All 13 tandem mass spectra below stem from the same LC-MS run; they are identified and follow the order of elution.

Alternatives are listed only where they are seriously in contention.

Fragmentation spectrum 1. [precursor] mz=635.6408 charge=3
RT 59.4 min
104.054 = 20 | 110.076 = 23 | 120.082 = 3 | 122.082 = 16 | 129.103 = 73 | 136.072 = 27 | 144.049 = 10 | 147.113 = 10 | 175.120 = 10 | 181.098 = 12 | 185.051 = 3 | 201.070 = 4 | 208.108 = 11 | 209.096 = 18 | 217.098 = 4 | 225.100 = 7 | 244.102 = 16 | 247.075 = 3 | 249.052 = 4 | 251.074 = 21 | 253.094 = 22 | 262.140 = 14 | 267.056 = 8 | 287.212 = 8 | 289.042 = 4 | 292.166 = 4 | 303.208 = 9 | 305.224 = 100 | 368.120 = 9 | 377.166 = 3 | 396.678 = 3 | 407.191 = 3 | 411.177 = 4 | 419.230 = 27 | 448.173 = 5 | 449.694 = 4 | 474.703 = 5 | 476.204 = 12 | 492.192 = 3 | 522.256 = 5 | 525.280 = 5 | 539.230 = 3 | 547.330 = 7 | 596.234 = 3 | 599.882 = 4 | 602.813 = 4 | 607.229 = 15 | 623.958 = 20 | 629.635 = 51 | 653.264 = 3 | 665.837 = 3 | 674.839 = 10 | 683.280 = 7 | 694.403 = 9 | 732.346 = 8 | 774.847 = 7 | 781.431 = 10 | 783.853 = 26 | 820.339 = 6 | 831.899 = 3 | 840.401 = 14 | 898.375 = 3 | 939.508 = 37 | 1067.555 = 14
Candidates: {"QPLCDGSHQGTSFKPFR": "confident, 99%"}
Ions assigned: 120.08: immonium F, 175.12: y(1), 208.11: b(2)-H2O, 209.10: b(2)-NH3, 474.70: b(9)-H2O(2+), 525.28: y(9)-H2O(2+), 539.23: b(5)-H2O, 547.33: y(4), 602.81: y(10)(2+), 629.64: precursor-H2O(3+), 665.84: y(12)-H2O(2+), 674.84: y(12)(2+), 683.28: b(7)-H2O, 694.40: y(5), 732.35: y(13)(2+), 774.85: y(14)-H2O(2+), 781.43: y(6), 783.85: y(14)(2+), 820.34: b(8)-H2O, 831.90: y(15)-NH3(2+), 840.40: y(15)(2+), 939.51: y(8), 1067.56: y(9)

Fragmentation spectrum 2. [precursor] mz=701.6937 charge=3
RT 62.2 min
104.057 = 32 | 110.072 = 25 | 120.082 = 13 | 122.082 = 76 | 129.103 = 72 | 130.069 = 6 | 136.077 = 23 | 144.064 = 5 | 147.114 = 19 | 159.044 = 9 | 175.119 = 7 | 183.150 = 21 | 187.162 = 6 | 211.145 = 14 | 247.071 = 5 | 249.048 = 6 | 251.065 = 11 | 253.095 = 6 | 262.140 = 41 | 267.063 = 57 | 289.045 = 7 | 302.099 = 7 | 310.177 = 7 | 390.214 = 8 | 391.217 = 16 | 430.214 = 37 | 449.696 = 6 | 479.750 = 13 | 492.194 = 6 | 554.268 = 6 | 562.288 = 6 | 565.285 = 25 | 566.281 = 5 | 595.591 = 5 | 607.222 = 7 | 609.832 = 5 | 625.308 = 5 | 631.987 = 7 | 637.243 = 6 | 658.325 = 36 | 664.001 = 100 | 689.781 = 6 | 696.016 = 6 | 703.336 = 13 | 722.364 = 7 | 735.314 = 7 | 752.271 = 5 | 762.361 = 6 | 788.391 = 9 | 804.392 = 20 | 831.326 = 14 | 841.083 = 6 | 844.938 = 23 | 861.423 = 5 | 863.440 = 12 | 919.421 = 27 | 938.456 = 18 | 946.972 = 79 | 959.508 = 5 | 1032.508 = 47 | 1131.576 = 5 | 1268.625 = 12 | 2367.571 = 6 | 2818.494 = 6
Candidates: {"IPPNHYIHVLDQNTNTAR": "confident, 99%"}
Ions assigned: 110.07: immonium H, 136.08: immonium Y, 175.12: y(1), 183.15: a(2), 211.15: b(2), 562.29: y(5), 625.31: int(PNHYI), 658.33: y(6)-H2O, 664.00: y(17)(3+), 696.02: precursor-NH3(3+), 722.36: b(6), 804.39: y(7), 919.42: y(8), 938.46: y(16)-NH3(2+), 946.97: y(16)(2+), 1032.51: y(9), 1131.58: y(10), 1268.63: y(11)

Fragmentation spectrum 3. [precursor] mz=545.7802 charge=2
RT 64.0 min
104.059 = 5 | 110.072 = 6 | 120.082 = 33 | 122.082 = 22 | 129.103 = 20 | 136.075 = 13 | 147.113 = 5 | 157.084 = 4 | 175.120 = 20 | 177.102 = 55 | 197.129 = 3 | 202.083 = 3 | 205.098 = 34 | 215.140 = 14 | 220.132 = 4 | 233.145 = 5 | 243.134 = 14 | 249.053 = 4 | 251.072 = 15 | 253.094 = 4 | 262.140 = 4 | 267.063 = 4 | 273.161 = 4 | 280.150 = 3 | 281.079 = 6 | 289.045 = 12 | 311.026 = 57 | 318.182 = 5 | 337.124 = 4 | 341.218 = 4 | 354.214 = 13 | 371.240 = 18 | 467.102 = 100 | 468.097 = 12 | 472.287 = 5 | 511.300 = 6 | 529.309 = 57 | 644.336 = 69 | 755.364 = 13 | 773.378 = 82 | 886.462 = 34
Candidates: {"GFLEDGTPVR": "confident, 99%"}
Ions assigned: 120.08: immonium F, 175.12: y(1), 177.10: a(2), 197.13: int(PV), 205.10: b(2), 215.14: int(LE-CO), 243.13: int(LE), 318.18: b(3), 354.21: y(3)-NH3, 371.24: y(3), 472.29: y(4), 511.30: y(5)-H2O, 529.31: y(5), 644.34: y(6), 755.36: y(7)-H2O, 773.38: y(7), 886.46: y(8)

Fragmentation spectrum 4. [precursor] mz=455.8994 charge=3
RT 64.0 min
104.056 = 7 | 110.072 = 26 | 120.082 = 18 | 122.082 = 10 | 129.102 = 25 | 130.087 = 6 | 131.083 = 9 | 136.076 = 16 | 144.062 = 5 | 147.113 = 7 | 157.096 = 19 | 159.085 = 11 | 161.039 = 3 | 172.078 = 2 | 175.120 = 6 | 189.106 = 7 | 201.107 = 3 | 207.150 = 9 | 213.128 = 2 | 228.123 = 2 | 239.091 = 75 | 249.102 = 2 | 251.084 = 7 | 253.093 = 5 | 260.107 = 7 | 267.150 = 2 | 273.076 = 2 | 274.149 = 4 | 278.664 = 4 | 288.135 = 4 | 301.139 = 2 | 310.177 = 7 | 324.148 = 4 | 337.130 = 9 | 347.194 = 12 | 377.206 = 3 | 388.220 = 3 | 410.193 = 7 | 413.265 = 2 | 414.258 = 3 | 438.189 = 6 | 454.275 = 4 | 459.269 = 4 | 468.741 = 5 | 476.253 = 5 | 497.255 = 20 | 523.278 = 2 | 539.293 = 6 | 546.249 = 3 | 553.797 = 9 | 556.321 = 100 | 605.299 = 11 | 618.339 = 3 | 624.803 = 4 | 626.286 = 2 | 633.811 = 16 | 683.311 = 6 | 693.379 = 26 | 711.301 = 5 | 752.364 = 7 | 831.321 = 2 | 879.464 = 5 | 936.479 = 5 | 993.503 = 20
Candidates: {"VGCIGGWHPANVR": "confident, 99%"}
Ions assigned: 110.07: immonium H, 129.10: a(2), 157.10: b(2), 161.04: int(GC), 175.12: y(1), 260.11: b(3), 278.66: y(5)(2+), 324.15: int(WH), 347.19: y(6)(2+), 438.19: int(GGWH), 459.27: y(4), 468.74: y(8)(2+), 497.26: y(9)(2+), 539.29: y(5)-NH3, 553.80: y(10)(2+), 556.32: y(5), 605.30: y(11)(2+), 633.81: y(12)(2+), 693.38: y(6), 879.46: y(7), 936.48: y(8), 993.50: y(9)

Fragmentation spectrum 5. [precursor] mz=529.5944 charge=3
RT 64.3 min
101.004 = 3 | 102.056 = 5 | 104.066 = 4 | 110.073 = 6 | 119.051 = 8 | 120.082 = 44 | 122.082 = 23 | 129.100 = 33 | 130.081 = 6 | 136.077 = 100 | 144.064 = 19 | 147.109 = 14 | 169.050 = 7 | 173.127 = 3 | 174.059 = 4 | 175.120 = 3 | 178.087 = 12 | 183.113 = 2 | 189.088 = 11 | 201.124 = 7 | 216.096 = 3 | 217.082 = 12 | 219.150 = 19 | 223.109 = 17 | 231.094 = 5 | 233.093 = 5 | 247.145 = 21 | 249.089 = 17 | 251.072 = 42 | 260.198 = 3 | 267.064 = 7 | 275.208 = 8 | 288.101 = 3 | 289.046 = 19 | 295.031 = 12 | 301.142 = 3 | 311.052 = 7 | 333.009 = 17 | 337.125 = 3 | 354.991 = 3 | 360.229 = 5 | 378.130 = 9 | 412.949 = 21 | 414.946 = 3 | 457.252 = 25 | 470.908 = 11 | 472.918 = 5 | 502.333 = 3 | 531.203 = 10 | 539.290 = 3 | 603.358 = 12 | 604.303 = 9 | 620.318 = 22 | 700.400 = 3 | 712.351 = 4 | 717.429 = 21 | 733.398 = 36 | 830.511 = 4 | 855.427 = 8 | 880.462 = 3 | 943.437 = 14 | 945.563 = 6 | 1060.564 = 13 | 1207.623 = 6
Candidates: {"YSEFDDLNTNLKK": "confident, 99%"}
Ions assigned: 102.06: immonium E, 120.08: immonium F, 136.08: immonium Y, 223.11: a(2), 233.09: b(2)-H2O, 275.21: y(2), 378.13: int(FDD), 502.33: y(4), 700.40: y(6)-NH3, 712.35: y(12)(2+), 717.43: y(6), 830.51: y(7), 1060.56: y(9), 1207.62: y(10)

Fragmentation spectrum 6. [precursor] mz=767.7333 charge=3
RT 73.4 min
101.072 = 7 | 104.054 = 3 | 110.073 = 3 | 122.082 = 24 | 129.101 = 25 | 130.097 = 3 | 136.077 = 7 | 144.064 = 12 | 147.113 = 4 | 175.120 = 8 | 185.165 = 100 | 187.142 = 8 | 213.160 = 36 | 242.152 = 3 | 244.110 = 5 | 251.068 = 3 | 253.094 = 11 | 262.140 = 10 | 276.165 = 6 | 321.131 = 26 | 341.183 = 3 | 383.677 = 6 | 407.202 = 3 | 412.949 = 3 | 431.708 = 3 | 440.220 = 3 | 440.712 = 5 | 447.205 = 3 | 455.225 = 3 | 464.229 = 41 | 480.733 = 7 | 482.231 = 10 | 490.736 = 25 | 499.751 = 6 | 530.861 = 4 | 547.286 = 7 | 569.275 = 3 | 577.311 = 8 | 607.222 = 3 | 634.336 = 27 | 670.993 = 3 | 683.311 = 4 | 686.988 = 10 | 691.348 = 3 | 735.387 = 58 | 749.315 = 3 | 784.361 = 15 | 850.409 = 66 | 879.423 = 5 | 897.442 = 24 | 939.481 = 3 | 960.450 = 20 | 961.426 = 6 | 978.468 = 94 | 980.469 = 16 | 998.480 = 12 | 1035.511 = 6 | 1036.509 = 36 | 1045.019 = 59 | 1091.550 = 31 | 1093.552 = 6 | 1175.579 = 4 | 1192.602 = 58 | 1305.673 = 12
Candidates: {"IVPDKNNNTLTIQDTGIGMTR": "confident, 99%"}
Ions assigned: 101.07: immonium Q, 104.05: immonium M, 175.12: y(1), 185.17: a(2), 213.16: b(2), 242.15: int(IQ), 276.17: y(2), 341.18: int(PDK), 407.20: y(3), 447.21: y(4)-NH3, 455.23: int(PDKN), 464.23: y(4), 480.73: y(9)-H2O(2+), 577.31: y(5), 634.34: y(6), 683.31: int(PDKNNN), 735.39: y(7), 850.41: y(8), 939.48: b(18)-NH3(2+), 960.45: y(9)-H2O, 978.47: y(9), 1036.51: y(19)-NH3(2+), 1045.02: y(19)(2+), 1091.55: y(10), 1175.58: y(11)-NH3, 1192.60: y(11), 1305.67: y(12)

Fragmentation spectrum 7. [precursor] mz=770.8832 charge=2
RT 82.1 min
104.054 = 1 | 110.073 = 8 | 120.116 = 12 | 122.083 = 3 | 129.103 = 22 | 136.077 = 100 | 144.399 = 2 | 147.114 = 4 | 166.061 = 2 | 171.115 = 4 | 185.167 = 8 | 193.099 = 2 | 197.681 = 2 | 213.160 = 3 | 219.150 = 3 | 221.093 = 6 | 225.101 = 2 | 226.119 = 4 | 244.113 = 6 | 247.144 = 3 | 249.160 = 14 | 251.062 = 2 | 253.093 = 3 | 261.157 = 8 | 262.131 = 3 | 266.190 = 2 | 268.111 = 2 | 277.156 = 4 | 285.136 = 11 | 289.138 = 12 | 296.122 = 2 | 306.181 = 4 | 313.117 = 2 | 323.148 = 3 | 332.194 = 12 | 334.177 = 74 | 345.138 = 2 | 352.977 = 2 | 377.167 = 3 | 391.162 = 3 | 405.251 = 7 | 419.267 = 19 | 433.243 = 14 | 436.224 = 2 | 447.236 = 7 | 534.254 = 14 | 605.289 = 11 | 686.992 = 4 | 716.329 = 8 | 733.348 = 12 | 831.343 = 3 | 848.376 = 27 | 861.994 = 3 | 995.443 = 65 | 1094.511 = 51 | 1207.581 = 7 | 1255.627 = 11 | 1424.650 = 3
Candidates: {"IGYIVFDQASDANK": "confident, 99%"}
Ions assigned: 129.10: y(1)-H2O, 136.08: immonium Y, 147.11: y(1), 171.12: b(2), 185.17: int(IV-CO), 193.10: int(GY-CO), 213.16: int(IV), 219.15: int(VF-CO), 221.09: int(GY), 247.14: int(VF), 249.16: int(YI-CO), 261.16: y(2), 277.16: int(YI), 306.18: a(3), 332.19: y(3), 334.18: b(3), 345.14: int(ASDA), 391.16: int(FDQ), 433.24: int(GYIV), 534.25: y(5), 605.29: y(6), 716.33: y(7)-NH3, 733.35: y(7), 831.34: y(8)-NH3, 848.38: y(8), 995.44: y(9), 1094.51: y(10)

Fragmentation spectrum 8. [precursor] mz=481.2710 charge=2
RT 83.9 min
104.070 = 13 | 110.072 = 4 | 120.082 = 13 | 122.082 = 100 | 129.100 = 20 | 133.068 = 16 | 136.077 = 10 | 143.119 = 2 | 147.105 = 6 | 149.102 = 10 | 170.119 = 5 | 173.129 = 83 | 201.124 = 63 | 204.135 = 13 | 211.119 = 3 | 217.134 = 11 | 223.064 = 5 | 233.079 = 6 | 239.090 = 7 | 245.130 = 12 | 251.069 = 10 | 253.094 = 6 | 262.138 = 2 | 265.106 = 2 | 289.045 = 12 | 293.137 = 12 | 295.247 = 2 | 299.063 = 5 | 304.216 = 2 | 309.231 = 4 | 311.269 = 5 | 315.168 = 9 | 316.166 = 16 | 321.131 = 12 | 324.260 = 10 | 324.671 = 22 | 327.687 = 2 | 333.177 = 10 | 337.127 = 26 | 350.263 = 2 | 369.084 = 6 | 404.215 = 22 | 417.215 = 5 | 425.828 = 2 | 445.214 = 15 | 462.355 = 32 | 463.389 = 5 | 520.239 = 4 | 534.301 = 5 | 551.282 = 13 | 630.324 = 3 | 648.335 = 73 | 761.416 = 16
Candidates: {"SLLPFAEGK": "confident, 99%"}
Ions assigned: 120.08: immonium F, 173.13: a(2), 201.12: b(2), 204.14: y(2), 217.13: int(PF-CO), 245.13: int(PF), 315.17: y(3)-H2O, 316.17: int(PFA), 324.67: y(6)(2+), 333.18: y(3), 404.22: y(4), 551.28: y(5), 630.32: y(6)-H2O, 648.34: y(6), 761.42: y(7)

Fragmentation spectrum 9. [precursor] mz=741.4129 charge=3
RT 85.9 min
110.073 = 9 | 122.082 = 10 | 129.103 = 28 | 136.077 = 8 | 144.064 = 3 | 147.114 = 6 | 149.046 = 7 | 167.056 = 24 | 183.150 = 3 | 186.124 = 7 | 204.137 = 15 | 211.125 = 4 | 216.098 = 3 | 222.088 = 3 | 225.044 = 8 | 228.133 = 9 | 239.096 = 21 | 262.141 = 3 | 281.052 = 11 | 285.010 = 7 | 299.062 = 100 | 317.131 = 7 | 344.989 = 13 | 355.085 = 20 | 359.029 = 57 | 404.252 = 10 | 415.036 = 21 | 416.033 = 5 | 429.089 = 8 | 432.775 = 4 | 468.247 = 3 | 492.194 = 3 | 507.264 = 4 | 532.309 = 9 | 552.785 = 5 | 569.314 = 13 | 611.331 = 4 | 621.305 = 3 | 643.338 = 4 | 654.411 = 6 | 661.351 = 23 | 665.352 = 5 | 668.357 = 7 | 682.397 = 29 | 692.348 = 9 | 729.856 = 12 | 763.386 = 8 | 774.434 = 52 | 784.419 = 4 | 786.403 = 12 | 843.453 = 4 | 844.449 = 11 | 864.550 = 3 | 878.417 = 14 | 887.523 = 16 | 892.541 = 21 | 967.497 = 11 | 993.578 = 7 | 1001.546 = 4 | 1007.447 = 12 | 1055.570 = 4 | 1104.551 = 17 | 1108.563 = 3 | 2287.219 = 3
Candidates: {"INGQRIPITNNNIIEQSLGK": "confident, 99%"}
Ions assigned: 129.10: y(1)-H2O, 147.11: y(1), 186.12: y(2)-H2O, 204.14: y(2), 228.13: b(2), 404.25: y(4), 532.31: y(5), 569.31: b(5), 611.33: b(11)(2+), 643.34: y(6)-H2O, 661.35: y(6), 668.36: b(12)(2+), 682.40: b(6), 774.43: y(7), 887.52: y(8), 892.54: b(8), 993.58: b(9), 1001.55: y(9)

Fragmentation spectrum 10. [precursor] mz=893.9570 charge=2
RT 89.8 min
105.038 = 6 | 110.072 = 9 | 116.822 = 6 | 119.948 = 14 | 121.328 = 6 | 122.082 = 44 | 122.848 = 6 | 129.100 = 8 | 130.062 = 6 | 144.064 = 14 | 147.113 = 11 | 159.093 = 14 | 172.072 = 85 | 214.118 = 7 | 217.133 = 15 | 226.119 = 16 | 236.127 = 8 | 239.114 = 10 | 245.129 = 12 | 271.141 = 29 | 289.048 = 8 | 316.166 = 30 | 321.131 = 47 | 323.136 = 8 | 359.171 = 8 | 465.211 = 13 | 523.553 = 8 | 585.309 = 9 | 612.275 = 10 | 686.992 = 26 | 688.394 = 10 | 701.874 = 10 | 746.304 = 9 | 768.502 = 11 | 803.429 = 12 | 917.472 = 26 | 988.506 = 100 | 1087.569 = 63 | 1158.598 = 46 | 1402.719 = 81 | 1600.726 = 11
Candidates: {"GNVNPFAVANDTNNLVK": "confident, 99%"}
Ions assigned: 147.11: y(1), 172.07: b(2), 214.12: int(NV), 217.13: int(PF-CO), 245.13: int(PF), 271.14: b(3), 316.17: int(PFA), 359.17: int(NPF), 465.21: b(5)-NH3, 612.28: b(6)-NH3, 688.39: y(6), 701.87: y(13)(2+), 803.43: y(7), 917.47: y(8), 988.51: y(9), 1087.57: y(10), 1402.72: y(13)

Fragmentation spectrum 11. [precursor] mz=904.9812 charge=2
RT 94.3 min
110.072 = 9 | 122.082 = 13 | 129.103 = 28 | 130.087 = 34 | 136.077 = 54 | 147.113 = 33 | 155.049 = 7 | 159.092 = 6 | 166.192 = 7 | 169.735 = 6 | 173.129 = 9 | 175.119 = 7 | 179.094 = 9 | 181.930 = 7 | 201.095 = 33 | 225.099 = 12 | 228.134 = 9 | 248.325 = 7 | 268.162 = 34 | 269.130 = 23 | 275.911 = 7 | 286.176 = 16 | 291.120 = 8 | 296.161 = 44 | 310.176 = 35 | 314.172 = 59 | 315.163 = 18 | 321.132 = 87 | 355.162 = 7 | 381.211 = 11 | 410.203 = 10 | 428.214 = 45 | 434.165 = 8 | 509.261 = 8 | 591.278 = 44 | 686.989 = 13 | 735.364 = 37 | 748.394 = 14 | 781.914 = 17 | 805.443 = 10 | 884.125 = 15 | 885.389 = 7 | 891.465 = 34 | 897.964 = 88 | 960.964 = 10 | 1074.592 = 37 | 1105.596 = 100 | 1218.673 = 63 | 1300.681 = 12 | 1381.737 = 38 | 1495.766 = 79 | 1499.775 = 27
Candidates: {"(+42.01)-ASINYLTLRPEQAYK": "confident, 99%"}
Ions assigned: 129.10: y(1)-H2O, 130.09: y(1)-NH3, 136.08: immonium Y, 147.11: y(1), 228.13: int(IN), 286.18: a(3), 296.16: b(3)-H2O, 310.18: y(2), 314.17: b(3), 315.16: int(SIN), 355.16: int(PEQ), 381.21: y(3), 410.20: b(4)-H2O, 428.21: b(4), 591.28: b(5), 735.36: y(6), 748.39: y(12)(2+), 891.47: y(7), 1074.59: b(9), 1105.60: y(9), 1218.67: y(10), 1300.68: b(11), 1381.74: y(11), 1495.77: y(12), 1499.78: b(13)

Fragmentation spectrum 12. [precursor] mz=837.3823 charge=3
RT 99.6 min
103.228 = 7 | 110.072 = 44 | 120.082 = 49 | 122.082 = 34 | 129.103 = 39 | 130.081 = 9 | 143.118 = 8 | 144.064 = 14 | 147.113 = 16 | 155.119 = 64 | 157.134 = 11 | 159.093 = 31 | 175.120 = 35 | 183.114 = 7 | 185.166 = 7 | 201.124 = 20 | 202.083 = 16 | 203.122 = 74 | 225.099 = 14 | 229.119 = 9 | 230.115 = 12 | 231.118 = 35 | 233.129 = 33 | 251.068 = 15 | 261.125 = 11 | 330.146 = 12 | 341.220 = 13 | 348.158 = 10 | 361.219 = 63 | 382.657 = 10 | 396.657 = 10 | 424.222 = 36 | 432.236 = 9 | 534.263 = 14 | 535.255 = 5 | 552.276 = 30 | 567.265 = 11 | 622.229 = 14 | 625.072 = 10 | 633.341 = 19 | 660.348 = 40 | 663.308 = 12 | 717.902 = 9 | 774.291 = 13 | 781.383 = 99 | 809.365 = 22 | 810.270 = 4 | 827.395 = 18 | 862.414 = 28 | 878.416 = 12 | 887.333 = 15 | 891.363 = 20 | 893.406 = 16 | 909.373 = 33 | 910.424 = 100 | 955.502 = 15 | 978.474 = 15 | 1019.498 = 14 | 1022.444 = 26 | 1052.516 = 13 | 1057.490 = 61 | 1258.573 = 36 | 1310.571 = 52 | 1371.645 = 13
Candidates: {"VMPYSNGCSTVLSNFETQQNYK": "probable, 90%"}
Ions assigned: 120.08: immonium F, 129.10: y(1)-H2O, 147.11: y(1), 203.12: a(2), 231.12: b(2), 330.15: int(PYS-H2O), 348.16: int(PYS), 424.22: y(3), 534.26: y(4)-H2O, 535.26: y(4)-NH3, 552.28: y(4), 622.23: int(PYSNGC), 663.31: y(5)-NH3, 781.38: y(6), 893.41: y(7)-NH3, 910.42: y(7), 1057.49: y(8), 1258.57: y(10), 1371.65: y(11)

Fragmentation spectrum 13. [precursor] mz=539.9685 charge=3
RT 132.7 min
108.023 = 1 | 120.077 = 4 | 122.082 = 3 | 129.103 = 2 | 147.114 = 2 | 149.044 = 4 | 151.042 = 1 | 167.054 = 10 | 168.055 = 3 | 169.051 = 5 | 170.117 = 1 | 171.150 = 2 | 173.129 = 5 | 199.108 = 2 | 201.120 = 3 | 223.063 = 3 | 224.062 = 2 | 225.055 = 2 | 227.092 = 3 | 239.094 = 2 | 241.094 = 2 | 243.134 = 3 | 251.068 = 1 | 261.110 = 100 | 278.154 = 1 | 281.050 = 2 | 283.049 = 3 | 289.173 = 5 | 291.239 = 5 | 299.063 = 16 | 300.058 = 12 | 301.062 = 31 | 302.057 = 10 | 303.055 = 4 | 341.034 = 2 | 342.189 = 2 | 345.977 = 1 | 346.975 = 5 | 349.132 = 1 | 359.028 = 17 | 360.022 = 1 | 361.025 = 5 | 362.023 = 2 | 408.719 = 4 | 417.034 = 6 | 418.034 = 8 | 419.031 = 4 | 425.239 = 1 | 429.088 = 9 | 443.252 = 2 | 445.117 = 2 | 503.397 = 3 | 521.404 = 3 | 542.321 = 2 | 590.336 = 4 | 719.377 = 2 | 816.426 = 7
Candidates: {"SILEVFIPEAGLAMK": "probable, 90%"}
Ions assigned: 129.10: y(1)-H2O, 147.11: y(1), 173.13: a(2), 278.15: y(2), 408.72: y(8)(2+), 425.24: b(4)-H2O, 443.25: b(4), 542.32: b(5), 590.34: y(6), 719.38: y(7), 816.43: y(8)

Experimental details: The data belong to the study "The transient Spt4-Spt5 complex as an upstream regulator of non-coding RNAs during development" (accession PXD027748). Source organism: Paramecium tetraurelia. Experimental condition: material: whole-cell extract; time: beginning of sexual cycle (meiosis); medium: WGP medium, then starved; extract: anti-FLAG immunoprecipitate. Proteins were cut into peptides with trypsin. The peptides were measured on Q Exactive.